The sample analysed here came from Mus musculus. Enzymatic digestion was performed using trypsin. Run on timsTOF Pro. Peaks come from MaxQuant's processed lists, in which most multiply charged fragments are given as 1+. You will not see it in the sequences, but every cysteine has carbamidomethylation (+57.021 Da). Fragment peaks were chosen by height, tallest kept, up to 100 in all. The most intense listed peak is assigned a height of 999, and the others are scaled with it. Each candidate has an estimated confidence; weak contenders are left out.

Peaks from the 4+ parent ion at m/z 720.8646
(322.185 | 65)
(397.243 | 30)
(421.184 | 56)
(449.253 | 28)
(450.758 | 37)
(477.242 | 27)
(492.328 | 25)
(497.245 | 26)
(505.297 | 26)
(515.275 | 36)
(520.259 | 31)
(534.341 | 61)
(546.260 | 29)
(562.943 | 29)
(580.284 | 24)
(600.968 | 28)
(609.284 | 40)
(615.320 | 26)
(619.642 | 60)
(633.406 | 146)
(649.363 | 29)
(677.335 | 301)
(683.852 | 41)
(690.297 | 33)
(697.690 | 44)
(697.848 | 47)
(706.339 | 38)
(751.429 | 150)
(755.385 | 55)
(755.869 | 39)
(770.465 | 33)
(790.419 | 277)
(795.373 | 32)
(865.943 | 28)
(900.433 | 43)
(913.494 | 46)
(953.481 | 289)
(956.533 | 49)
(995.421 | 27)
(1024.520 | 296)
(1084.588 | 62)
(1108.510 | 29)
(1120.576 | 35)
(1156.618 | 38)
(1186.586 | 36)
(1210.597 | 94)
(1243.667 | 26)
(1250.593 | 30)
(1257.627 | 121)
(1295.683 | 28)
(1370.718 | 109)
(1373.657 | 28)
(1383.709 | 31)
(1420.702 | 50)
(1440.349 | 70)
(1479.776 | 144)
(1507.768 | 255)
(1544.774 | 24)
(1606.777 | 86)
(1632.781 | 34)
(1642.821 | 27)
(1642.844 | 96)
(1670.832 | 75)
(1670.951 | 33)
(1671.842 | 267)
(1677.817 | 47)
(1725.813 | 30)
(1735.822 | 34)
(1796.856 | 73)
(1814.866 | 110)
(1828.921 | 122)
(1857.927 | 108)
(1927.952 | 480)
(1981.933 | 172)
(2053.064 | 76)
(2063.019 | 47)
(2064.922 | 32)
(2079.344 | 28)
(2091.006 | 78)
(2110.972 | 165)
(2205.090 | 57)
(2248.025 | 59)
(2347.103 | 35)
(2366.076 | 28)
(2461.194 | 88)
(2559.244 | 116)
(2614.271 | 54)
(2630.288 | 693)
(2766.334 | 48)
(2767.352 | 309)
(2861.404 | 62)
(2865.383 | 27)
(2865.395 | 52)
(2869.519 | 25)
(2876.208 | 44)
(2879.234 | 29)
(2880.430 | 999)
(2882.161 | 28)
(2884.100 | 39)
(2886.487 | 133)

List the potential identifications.
LHAVLVHEGQASAGHYWAYIYNQPR (prob. 99%)

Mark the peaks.
y5 (677.335), y6 (790.419), y7 (953.481), y7++ (477.242), y8 (1024.520), y9 (1210.597), y10 (1373.657), y11++ (755.869), y14 (1725.813), y15 (1796.856), y17 (1981.933), y18 (2110.972), y19 (2248.025), y20 (2347.103), y22 (2559.244), y23 (2630.288), y24 (2767.352), b3 (322.185), b5 (534.341), b6 (633.406), b7 (770.465), b9 (956.533), b10 (1084.588), b14 (1370.718), b15 (1507.768), b16 (1670.832), b17+++ (619.642), b18 (1927.952), b19 (2091.006), y4-NH3 (497.245), b13-H2O (1295.683), a15 (1479.776), a16 (1642.844), a19 (2063.019), prec (2880.430), int(YWA) (421.184)

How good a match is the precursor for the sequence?
The deviation from the calculated m/z of 720.8637 is +1.3 ppm.

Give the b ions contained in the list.
b3, b5, b6, b7, b9, b10, b14, b15, b16, b17, b18 and b19.